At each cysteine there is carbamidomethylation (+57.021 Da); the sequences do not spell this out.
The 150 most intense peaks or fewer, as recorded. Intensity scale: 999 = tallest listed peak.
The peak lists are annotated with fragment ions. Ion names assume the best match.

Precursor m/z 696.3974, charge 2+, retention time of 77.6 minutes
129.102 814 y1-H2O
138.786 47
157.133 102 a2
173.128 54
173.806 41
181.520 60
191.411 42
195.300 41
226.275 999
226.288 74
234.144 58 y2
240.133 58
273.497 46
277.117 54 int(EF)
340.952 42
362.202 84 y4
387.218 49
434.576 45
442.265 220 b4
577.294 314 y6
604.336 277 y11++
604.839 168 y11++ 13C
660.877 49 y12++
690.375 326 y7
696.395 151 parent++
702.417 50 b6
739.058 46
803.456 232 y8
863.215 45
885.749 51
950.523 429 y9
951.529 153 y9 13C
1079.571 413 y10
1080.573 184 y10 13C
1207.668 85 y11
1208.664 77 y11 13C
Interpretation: ALKEFILSQGASK [99%]
Molecular formula: C63H106N16O19
Monoisotopic mass: 1390.7820 Da
Precursor mass error: -1.3 ppm
Matched intensity: 71%
Backbone bonds with an ion: 9 of 12
From protein: glutamate--tRNA ligase (CHLRE_11g467547v5, A8JF35)
Position in protein: 512-524
Organism: Chlamydomonas reinhardtii
Neutral mass: 1390.780 Da
Cleavage: one end was not made by the enzyme
Order not fixed by the main ion series: S8-Q9, G10-A11, S12-K13

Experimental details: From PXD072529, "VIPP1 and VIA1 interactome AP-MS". Organisms in this study: Synechocystis sp. PCC 6803 and Chlamydomonas reinhardtii. Recorded for this sample: extract: co-immunoprecipitation eluate, in-gel trypsin digest. The digest was prepared with trypsin. For these spectra the fragmentation method was HCD.